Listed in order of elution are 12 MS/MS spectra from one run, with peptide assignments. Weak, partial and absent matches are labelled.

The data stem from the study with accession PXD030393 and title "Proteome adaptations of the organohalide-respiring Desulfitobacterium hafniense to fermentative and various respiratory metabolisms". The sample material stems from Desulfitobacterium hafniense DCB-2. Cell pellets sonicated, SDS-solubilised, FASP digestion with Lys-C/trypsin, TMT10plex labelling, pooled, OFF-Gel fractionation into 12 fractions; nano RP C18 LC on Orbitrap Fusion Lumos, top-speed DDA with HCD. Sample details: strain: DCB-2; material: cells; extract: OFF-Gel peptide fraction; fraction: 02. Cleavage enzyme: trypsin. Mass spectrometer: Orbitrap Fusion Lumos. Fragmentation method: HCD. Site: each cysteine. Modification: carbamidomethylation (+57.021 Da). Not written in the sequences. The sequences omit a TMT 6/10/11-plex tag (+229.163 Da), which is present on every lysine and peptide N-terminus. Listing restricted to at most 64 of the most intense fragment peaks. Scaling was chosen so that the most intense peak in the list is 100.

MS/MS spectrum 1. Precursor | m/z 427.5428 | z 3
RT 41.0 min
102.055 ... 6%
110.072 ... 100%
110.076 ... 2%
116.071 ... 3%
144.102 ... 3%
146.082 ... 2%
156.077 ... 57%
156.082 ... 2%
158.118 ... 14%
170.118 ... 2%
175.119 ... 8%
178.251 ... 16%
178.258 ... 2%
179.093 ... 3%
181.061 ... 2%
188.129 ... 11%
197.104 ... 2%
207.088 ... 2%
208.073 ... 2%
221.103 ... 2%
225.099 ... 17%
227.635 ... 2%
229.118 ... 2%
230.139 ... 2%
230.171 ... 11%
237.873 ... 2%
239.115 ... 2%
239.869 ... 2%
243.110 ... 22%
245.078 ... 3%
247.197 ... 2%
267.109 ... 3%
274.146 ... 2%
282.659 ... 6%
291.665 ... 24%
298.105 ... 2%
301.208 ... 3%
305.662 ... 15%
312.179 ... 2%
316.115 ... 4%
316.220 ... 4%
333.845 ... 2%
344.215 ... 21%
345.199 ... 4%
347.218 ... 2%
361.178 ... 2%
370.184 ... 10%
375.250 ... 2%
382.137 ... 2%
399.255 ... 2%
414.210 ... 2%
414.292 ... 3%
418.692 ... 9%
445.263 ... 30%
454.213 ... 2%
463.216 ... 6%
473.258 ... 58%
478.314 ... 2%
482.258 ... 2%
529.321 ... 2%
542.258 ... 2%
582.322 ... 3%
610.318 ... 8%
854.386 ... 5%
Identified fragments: [(102.06, "E immonium"), (110.07, "H immonium"), (156.08, "y1"), (225.10, "y2-H2O"), (230.17, "intact tag"), (239.12, "EH-CO internal"), (243.11, "y2"), (245.08, "ED internal"), (267.11, "EH internal"), (298.11, "EDA-H2O internal"), (305.66, "b3(2+)"), (316.12, "EDA internal"), (316.22, "a1"), (344.22, "b1"), (361.18, "b4-H2O(2+)"), (370.18, "b4(2+)"), (382.14, "HED internal"), (418.69, "b5-H2O(2+)"), (445.26, "a2"), (454.21, "b6-H2O(2+)"), (463.22, "b6(2+)"), (473.26, "b2"), (542.26, "y5"), (582.32, "a3"), (610.32, "b3"), (854.39, "b5")]
Putative peptide: NEHEDALSH, 0.99
Modified residues: only the fixed ones; Precursor error: +5.4 ppm; Source protein: Glycosyl transferase family 2 (Dhaf_4188, B8FTV3)

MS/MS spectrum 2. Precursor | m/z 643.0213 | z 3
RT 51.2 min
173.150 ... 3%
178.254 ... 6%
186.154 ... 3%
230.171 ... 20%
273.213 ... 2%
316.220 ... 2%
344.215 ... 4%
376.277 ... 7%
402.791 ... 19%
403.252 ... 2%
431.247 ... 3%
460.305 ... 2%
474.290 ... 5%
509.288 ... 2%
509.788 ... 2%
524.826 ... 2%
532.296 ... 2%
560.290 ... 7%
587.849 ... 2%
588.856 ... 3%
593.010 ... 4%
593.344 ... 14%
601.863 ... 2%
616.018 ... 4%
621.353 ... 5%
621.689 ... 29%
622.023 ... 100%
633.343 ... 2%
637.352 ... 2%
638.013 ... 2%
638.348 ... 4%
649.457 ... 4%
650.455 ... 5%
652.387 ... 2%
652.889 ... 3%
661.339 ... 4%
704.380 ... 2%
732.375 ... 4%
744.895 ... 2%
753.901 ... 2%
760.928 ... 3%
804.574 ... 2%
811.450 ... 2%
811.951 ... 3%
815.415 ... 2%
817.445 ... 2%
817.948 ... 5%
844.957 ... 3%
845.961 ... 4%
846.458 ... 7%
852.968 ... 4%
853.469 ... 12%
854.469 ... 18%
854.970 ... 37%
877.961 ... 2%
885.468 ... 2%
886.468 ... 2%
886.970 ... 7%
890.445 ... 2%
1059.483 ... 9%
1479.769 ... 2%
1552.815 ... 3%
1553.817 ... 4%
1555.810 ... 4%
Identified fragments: [(230.17, "intact tag"), (316.22, "a1"), (344.22, "b1"), (376.28, "y1"), (402.79, "y3(2+)"), (403.25, "a2"), (431.25, "b2"), (460.31, "y4(2+)"), (524.83, "y5(2+)"), (532.30, "a3"), (560.29, "b3"), (621.69, "precursor-CH4SO(3+)"), (633.34, "a4"), (637.35, "precursor-NH3(3+)"), (661.34, "b4"), (704.38, "a5"), (732.38, "b5"), (804.57, "y3"), (815.42, "b6-CH4SO"), (1059.48, "b8-CH4SO")]
Putative peptide: NSETAM[+15.9949]EDAKK, 0.90
Modified residues: oxidation on M6; Precursor error: +4.4 ppm; Source protein: Carbon monoxide dehydrogenase (Dhaf_2798, B8FXA3)

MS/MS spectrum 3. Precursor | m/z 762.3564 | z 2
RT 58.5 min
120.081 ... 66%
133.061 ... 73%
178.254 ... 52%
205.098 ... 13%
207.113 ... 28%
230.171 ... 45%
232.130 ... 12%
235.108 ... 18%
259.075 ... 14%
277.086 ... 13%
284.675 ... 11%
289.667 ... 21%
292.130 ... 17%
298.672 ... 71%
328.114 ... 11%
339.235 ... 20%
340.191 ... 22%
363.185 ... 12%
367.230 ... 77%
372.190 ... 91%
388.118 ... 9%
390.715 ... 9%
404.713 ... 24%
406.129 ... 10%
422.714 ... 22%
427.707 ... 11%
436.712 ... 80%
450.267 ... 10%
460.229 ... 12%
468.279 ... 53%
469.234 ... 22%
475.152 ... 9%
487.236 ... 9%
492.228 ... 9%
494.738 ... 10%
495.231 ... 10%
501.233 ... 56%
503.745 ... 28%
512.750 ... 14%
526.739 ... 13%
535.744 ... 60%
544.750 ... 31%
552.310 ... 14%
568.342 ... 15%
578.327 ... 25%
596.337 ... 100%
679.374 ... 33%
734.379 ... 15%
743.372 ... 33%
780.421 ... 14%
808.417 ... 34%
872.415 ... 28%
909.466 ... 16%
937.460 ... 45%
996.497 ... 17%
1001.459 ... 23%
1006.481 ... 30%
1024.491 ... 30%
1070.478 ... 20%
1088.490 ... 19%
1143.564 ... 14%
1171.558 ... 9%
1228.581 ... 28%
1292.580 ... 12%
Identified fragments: [(120.08, "F immonium"), (133.06, "y1"), (205.10, "FG internal"), (207.11, "SF-CO internal"), (230.17, "intact tag"), (232.13, "y2"), (235.11, "SF internal"), (259.08, "M[+15.9949]E-H2O internal"), (277.09, "M[+15.9949]E internal"), (292.13, "SFG internal"), (339.24, "a1"), (367.23, "b1"), (388.12, "M[+15.9949]EE-H2O internal"), (406.13, "M[+15.9949]EE internal"), (427.71, "b5-H2O(2+)"), (436.71, "b5(2+)"), (450.27, "b2-H2O"), (468.28, "b2"), (492.23, "b6-H2O(2+)"), (501.23, "b6(2+)"), (535.74, "b7-H2O(2+)"), (544.75, "b7(2+)"), (568.34, "a3"), (578.33, "b3-H2O"), (596.34, "b3"), (679.37, "b4-CH4SO"), (743.37, "b4"), (808.42, "b5-CH4SO"), (872.42, "b5"), (937.46, "b6-CH4SO"), (1001.46, "b6"), (1024.49, "b7-CH4SO"), (1070.48, "b7-H2O"), (1088.49, "b7"), (1171.56, "b8-CH4SO"), (1228.58, "b9-CH4SO"), (1292.58, "b9")]
Putative peptide: HTQM[+15.9949]EESFGVN, 0.99
Modified residues: oxidation on M4; Precursor error: +3.8 ppm; Source protein: DNA gyrase subunit A (gyrA, B8FXX1)

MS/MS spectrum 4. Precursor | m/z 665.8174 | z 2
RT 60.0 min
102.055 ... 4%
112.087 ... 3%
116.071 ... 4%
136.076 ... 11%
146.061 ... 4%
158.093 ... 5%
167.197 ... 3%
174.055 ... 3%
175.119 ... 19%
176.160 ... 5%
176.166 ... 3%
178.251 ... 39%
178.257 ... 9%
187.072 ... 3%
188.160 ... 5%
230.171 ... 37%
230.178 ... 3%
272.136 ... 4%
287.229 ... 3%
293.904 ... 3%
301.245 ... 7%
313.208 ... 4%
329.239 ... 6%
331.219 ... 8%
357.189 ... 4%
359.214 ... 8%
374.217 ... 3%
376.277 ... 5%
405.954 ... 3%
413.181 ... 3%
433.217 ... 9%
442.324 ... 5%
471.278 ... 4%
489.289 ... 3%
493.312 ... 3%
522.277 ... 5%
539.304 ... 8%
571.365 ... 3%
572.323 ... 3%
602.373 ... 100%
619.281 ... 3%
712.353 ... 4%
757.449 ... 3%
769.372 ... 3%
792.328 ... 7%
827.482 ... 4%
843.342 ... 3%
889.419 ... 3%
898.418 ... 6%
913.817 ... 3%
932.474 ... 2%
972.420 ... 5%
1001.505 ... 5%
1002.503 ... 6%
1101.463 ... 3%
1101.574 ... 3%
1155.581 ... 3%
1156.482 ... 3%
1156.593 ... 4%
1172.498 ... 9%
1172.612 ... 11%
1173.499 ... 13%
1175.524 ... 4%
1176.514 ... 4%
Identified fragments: [(102.06, "E immonium"), (112.09, "R-NH3 immonium"), (136.08, "Y immonium"), (158.09, "y1-NH3"), (175.12, "y1"), (230.17, "intact tag"), (272.14, "y2-NH3"), (331.22, "a1"), (359.21, "b1"), (433.22, "y4"), (522.28, "b2"), (619.28, "y6"), (712.35, "b3"), (769.37, "b4"), (792.33, "y7-NH3"), (898.42, "b5"), (972.42, "y8")]
Putative peptide: EYW[+3.9949]GEGSNR, 0.90
Modified residues: oxidation to kynurenine on W3; Precursor error: +3.8 ppm; Source protein: IMP dehydrogenase (Dhaf_3214, B8G1I1)

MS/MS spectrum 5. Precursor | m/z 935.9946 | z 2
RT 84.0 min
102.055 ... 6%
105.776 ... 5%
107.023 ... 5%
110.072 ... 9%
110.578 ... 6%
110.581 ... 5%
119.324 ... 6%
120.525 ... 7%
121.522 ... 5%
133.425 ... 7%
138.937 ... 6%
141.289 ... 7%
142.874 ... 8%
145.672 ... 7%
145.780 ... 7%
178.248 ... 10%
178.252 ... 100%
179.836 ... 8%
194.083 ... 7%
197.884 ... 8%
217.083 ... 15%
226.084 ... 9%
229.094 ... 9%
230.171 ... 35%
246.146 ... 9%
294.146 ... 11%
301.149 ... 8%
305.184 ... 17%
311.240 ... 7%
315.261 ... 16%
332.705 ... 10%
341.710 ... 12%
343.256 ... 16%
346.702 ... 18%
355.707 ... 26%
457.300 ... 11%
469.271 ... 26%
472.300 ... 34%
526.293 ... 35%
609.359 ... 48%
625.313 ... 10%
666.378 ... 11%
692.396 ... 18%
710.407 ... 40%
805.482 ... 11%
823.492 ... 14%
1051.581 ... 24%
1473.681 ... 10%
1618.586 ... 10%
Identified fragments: [(102.06, "E immonium"), (110.07, "H immonium"), (230.17, "intact tag"), (246.15, "y2"), (315.26, "a1"), (343.26, "b1"), (472.30, "b2"), (526.29, "b7(2+)"), (609.36, "b3"), (692.40, "b4-H2O"), (710.41, "b4"), (805.48, "b5-H2O"), (823.49, "b5"), (1051.58, "b7")]
Putative peptide: LEHTINNLGTSSENL, 0.99
Modified residues: only the fixed ones; Precursor error: +5.9 ppm; Source protein: Flagellin (Dhaf_4189, B8FTV4)

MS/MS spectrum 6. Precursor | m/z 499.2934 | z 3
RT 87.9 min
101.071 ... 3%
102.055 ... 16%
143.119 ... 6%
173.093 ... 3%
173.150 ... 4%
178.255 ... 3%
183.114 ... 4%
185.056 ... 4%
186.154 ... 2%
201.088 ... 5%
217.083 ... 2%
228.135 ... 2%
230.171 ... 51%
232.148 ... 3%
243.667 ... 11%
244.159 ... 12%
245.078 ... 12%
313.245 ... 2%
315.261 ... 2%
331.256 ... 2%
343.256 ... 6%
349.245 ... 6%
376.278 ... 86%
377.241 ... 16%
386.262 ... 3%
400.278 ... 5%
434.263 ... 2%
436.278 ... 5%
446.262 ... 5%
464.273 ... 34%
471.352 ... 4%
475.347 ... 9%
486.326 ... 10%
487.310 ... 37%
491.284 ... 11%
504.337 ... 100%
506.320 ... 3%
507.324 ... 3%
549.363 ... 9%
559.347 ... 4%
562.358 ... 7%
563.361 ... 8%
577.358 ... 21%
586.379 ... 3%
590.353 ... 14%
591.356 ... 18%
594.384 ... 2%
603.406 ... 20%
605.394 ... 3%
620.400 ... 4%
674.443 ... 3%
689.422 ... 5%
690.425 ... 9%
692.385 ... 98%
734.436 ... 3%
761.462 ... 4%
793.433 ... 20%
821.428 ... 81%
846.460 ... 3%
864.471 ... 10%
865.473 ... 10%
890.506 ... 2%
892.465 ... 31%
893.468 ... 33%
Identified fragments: [(101.07, "Q immonium"), (102.06, "E immonium"), (173.09, "EA-CO internal"), (201.09, "EA internal"), (217.08, "DE-CO internal"), (228.14, "VQ internal"), (230.17, "intact tag"), (244.16, "y2-NH3(2+)"), (245.08, "DE internal"), (349.25, "a1"), (376.28, "y1"), (377.24, "b1"), (436.28, "a2"), (446.26, "b2-H2O"), (464.27, "b2"), (486.33, "y2-H2O"), (487.31, "y2-NH3"), (504.34, "y2"), (549.36, "a3"), (559.35, "b3-H2O"), (577.36, "b3"), (586.38, "y3-NH3"), (603.41, "y3"), (674.44, "y4"), (692.39, "b4"), (793.43, "a5"), (821.43, "b5"), (864.47, "a6"), (865.47, "a6 iso1"), (892.47, "b6"), (893.47, "b6 iso1")]
Putative peptide: FSIDEAVQK selected as M+1, 0.99
Modified residues: only the fixed ones; Source protein: Carbon monoxide dehydrogenase (Dhaf_3792, B8FRP8)

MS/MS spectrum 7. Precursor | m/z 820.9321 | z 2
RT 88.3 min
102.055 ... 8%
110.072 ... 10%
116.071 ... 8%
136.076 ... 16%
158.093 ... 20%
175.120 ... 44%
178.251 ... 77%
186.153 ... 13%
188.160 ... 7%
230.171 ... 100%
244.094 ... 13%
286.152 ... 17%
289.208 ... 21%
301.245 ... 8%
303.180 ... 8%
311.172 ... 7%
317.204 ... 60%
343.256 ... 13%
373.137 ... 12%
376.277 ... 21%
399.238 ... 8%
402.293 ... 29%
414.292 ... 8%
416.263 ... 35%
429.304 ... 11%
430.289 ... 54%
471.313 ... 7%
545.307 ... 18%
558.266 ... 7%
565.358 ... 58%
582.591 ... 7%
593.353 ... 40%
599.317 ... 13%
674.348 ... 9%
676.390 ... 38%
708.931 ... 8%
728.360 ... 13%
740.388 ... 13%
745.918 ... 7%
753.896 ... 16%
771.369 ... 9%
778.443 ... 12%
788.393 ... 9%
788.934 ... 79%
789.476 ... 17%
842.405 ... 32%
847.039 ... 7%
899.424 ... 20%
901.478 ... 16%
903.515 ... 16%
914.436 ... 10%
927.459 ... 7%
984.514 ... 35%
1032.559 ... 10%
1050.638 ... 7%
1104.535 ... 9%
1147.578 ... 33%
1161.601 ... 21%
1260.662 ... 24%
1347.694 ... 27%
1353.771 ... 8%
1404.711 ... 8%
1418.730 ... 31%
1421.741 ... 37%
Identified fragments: [(102.06, "E immonium"), (136.08, "Y immonium"), (158.09, "y1-NH3"), (175.12, "y1"), (230.17, "intact tag"), (286.15, "y3-NH3"), (289.21, "a1"), (303.18, "y3"), (317.20, "b1"), (373.14, "NQ[+0.9840]E internal"), (399.24, "y4-NH3"), (402.29, "a2"), (416.26, "y4"), (430.29, "b2"), (545.31, "y5"), (565.36, "a3"), (593.35, "b3"), (674.35, "y6"), (676.39, "b4-CH4SO"), (740.39, "b4"), (771.37, "y7-NH3"), (788.39, "y7"), (788.93, "precursor-CH4SO(2+)"), (789.48, "b5-CH4SO"), (901.48, "y8"), (903.52, "b6-CH4SO"), (984.51, "y9-CH4SO"), (1032.56, "b7-CH4SO"), (1147.58, "y10-CH4SO"), (1161.60, "b8-CH4SO"), (1260.66, "y11-CH4SO")]
Putative peptide: SLYM[+15.9949]LNQ[+0.9840]ELGAR, 0.99
Modified residues: oxidation on M4 and deamidation on Q7; Precursor error: +3.3 ppm; Source protein: Ferritin (Dhaf_2260, B8FST0)

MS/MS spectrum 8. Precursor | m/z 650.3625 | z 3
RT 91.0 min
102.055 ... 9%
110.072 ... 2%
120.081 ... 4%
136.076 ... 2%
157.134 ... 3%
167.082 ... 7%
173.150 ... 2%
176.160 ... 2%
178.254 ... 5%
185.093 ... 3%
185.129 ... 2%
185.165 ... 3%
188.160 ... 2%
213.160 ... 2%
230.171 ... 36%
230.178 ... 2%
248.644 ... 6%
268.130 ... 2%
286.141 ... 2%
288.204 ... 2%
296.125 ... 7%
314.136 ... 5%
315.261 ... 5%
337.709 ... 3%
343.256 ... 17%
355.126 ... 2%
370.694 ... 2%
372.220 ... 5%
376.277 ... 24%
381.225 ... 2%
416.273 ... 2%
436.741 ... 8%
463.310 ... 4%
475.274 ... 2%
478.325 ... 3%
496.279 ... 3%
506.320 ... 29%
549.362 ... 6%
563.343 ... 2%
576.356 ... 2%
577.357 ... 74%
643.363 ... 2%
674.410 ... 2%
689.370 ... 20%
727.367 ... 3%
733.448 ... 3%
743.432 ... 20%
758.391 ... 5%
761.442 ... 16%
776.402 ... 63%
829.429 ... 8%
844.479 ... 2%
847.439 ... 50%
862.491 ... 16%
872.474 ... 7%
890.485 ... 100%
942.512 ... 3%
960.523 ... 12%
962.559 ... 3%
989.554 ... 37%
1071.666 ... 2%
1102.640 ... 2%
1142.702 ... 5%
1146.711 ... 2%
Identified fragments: [(102.06, "E immonium"), (136.08, "Y immonium"), (157.13, "IA-CO internal"), (167.08, "PS-H2O internal"), (185.09, "PS internal"), (185.13, "IA internal"), (185.17, "VI-CO internal"), (213.16, "VI internal"), (230.17, "intact tag"), (296.13, "PSE-H2O internal"), (314.14, "PSE internal"), (315.26, "a1"), (343.26, "b1"), (376.28, "y1"), (463.31, "y2"), (478.33, "a2"), (506.32, "b2"), (549.36, "a3"), (577.36, "b3"), (674.41, "b4"), (689.37, "y4"), (733.45, "a5"), (743.43, "b5-H2O"), (758.39, "y5-H2O"), (761.44, "b5"), (776.40, "y5"), (829.43, "y6-H2O"), (847.44, "y6"), (862.49, "a6"), (872.47, "b6-H2O"), (890.49, "b6"), (942.51, "y7-H2O"), (960.52, "y7"), (989.55, "b7"), (1102.64, "b8")]
Putative peptide: LYAPSEVIASN[-17.0265]ESK, 0.75 or none of these, 0.25

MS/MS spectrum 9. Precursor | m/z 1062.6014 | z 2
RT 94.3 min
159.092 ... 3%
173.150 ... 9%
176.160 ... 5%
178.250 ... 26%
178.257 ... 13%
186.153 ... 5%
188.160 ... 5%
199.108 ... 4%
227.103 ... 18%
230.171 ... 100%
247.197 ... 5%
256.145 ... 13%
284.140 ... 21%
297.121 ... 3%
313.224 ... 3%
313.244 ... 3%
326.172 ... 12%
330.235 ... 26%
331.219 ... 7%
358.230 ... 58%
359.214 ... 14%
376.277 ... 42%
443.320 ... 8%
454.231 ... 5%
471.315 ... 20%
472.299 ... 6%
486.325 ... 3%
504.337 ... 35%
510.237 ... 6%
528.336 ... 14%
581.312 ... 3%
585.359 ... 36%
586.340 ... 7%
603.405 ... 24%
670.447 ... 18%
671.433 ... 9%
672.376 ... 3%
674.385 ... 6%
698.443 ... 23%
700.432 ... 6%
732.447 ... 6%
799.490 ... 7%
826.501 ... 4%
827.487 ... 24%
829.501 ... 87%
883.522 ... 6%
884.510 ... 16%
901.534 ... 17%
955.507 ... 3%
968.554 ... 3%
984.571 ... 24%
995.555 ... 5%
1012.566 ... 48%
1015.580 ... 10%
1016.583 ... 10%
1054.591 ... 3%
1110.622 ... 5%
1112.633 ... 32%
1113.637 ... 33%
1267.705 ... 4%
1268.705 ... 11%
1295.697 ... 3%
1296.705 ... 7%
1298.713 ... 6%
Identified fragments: [(159.09, "W immonium"), (199.11, "Q[+0.9840]P-CO internal"), (227.10, "Q[+0.9840]P internal"), (230.17, "intact tag"), (256.15, "PW-CO internal"), (284.14, "PW internal"), (326.17, "PEV internal"), (330.24, "a1"), (358.23, "b1"), (376.28, "y1"), (443.32, "a2"), (454.23, "PEVQ internal"), (471.32, "b2"), (486.33, "y2-H2O"), (504.34, "y2"), (510.24, "Q[+0.9840]PWP internal"), (528.34, "b3"), (585.36, "b4"), (603.41, "y3"), (670.45, "a5"), (698.44, "b5"), (732.45, "y4"), (826.50, "b6"), (829.50, "y5"), (883.52, "b7"), (984.57, "a8"), (1012.57, "b8"), (1015.58, "y6"), (1016.58, "y6 iso1"), (1112.63, "y7"), (1113.64, "y7 iso1"), (1267.71, "a10"), (1295.70, "b10")]
Putative peptide: QLGGIQGQ[+0.9840]PWPEVQK, 0.80 or QLGGIQ[+0.9840]GQPWPEVQK, 0.20
Source protein: Nicotinate-nucleotide--dimethylbenzimidazole phosphoribosyltransferase (cobT, B8G2F3)

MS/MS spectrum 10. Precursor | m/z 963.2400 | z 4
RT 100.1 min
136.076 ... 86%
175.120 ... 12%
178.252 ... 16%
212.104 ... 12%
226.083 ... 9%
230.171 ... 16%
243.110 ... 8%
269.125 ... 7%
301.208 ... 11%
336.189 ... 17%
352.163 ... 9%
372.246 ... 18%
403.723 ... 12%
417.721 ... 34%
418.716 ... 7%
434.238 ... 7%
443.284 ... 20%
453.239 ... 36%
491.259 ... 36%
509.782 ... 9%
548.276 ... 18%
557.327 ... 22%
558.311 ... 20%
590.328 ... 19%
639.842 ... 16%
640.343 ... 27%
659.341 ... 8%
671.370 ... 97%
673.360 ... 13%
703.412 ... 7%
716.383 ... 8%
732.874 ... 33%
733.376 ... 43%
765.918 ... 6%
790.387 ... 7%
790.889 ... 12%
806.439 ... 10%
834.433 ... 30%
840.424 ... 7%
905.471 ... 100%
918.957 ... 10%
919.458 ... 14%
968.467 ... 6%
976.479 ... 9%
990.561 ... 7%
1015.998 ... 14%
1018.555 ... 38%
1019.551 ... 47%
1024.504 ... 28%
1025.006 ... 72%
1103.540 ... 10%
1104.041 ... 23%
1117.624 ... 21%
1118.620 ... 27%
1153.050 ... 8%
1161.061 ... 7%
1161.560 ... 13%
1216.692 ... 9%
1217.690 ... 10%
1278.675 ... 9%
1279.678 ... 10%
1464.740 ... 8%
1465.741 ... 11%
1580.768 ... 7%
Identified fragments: [(175.12, "y1"), (230.17, "intact tag"), (806.44, "a5"), (834.43, "b5"), (905.47, "b6"), (990.56, "a7"), (1018.56, "b7"), (1019.55, "b7 iso1")]
Putative peptide: LCPFSAISKESTGAVSIDDEVCFGGAKCR selected as M+1, 0.60 or none of these, 0.40

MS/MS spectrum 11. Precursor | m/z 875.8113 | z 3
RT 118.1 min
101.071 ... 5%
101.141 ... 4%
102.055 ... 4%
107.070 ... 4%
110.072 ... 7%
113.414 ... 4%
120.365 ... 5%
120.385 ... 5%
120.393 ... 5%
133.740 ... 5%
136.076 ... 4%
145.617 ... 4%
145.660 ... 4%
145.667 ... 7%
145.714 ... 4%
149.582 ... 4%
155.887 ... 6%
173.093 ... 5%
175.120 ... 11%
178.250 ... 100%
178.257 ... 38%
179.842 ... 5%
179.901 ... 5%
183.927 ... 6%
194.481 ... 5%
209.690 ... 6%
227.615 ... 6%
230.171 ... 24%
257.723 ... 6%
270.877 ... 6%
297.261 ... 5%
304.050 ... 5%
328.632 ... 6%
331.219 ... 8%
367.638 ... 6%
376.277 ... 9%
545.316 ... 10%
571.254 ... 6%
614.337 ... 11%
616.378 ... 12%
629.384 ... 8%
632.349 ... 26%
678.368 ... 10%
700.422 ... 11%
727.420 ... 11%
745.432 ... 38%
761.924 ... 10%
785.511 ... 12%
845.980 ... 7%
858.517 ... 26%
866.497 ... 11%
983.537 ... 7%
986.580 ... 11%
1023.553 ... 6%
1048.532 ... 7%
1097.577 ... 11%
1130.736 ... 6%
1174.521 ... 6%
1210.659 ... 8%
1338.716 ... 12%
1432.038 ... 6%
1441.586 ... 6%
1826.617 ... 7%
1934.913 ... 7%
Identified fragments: [(101.07, "Q immonium"), (102.06, "E immonium"), (110.07, "H immonium"), (175.12, "y1"), (230.17, "intact tag"), (545.32, "b3"), (614.34, "b4-H2O"), (616.38, "y5"), (632.35, "b4"), (727.42, "b5-H2O"), (745.43, "b5"), (858.52, "b6"), (983.54, "y8"), (986.58, "b7"), (1097.58, "y9"), (1210.66, "y10"), (1338.72, "y12")]
Putative peptide: DSISLIQTAEGALNETHSILQR, 0.99
Modified residues: only the fixed ones; Precursor error: +5.6 ppm; Source protein: Flagellin (Dhaf_4189, B8FTV4)

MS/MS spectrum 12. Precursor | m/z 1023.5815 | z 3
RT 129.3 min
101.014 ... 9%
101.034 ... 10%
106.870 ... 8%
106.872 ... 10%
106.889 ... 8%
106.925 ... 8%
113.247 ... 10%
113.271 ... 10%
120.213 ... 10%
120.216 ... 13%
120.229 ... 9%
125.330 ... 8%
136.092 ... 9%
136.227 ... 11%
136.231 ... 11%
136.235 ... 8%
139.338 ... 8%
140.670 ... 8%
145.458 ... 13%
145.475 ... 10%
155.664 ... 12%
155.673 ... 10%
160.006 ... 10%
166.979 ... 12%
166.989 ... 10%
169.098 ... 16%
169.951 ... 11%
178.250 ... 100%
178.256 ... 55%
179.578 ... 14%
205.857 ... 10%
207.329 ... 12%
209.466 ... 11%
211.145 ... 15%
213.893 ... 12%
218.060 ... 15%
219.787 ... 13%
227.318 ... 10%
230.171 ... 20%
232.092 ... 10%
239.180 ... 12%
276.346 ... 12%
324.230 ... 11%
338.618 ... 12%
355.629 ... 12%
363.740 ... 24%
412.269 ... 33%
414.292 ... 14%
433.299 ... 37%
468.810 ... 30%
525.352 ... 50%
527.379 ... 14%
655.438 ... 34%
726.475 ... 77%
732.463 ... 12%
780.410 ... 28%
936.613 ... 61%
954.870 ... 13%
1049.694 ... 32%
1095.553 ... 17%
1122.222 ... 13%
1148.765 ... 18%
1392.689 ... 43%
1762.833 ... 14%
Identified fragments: [(230.17, "intact tag"), (324.23, "PLI internal"), (414.29, "b2"), (433.30, "y2"), (527.38, "b3"), (655.44, "b4"), (726.48, "b5"), (780.41, "y4"), (936.61, "b7"), (1049.69, "b8"), (1095.55, "y7"), (1148.77, "b9"), (1392.69, "y10")]
Putative peptide: ALLQAPLIVVLCGVPAESEVW[+31.9898]EGK, 0.40 or none of these, 0.60